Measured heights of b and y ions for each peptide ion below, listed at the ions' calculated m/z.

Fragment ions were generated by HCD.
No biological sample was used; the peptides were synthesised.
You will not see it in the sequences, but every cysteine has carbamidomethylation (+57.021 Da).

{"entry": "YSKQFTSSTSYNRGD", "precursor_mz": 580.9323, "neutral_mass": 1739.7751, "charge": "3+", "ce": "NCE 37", "mz": [134.045,191.066,251.103,312.640,347.167,378.190,379.198,406.680,421.706,461.210,507.256,559.262,624.274,654.325,711.306,745.847,755.372,789.363,812.353,842.404,899.385,986.417,1087.465,1234.533,1362.592], "intensity": [3,2,13,4,7,5,4,1,2,50,12,1,66,7,100,1,4,1,38,3,23,21,4,5,2], "ion": ["y1","y2","b2","y5(2+)","y3","b6(2+)","b3","y7(2+)","b7(2+)","y4","b4","b10(2+)","y5","b5","y6","y13(2+)","b6","y14(2+)","y7","b7","y8","y9","y10","y11","y12"]}

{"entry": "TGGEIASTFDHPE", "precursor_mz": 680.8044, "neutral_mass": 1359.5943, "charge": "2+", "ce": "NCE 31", "mz": [148.060,159.076,216.098,245.113,345.140,382.172,458.225,497.199,529.262,644.267,745.315,832.347,903.384,1016.468,1202.532], "intensity": [22,20,29,20,73,10,18,7,5,11,15,59,100,34,6], "ion": ["y1","b2","b3","y2","b4","y3","b5","y4","b6","y5","y6","y7","y8","y9","y11"]}

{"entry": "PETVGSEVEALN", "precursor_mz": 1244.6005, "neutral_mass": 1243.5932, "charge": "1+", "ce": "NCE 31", "mz": [133.061,227.103,328.150,427.219,484.240,545.293,571.272,700.315,799.383,928.426,999.463,1112.547], "intensity": [6,51,99,51,17,12,22,100,55,60,69,23], "ion": ["y1","b2","b3","b4","b5","y5","b6","b7","b8","b9","b10","b11"]}

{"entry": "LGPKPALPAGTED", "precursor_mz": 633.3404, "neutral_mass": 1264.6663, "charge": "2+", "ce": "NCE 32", "mz": [134.045,171.113,263.087,268.166,364.135,387.747,396.261,421.157,423.266,451.777,492.194,502.300,548.288,564.350,589.246,677.434,702.330,774.487,845.524,870.420,902.546,1003.594], "intensity": [6,2,16,1,7,15,6,5,9,9,2,6,4,20,40,100,2,2,23,2,17,12], "ion": ["y1","b2","y2","b3","y3","b8(2+)","b4","y4","b9(2+)","b10(2+)","y5","b11(2+)","y11(2+)","b6","y6","b7","y7","b8","b9","y9","b10","b11"]}

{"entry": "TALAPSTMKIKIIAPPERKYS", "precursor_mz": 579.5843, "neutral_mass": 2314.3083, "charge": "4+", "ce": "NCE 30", "mz": [173.092,269.113,277.158,286.176,357.213,390.206,438.732,474.251,530.793,553.309,587.335,592.346,621.357,651.382,653.708,677.387,707.924,715.082,738.761,771.972,779.405,837.492,876.457,888.016,931.532,947.495,980.058,1015.577,1060.579,1173.663], "intensity": [56,1,1,36,9,2,59,10,4,2,3,2,5,2,100,34,2,13,2,2,13,2,41,3,5,12,12,2,4,1], "ion": ["b2","y2","y4(2+)","b3","b4","y6(2+)","y7(2+)","y8(2+)","y9(2+)","y4","y10(2+)","y15(3+)","y16(3+)","y11(2+)","y17(3+)","y18(3+)","y12(2+)","y19(3+)","y20(3+)","y13(2+)","y6","y14(2+)","y7","y15(2+)","y16(2+)","y8","y17(2+)","y18(2+)","y9","y10"]}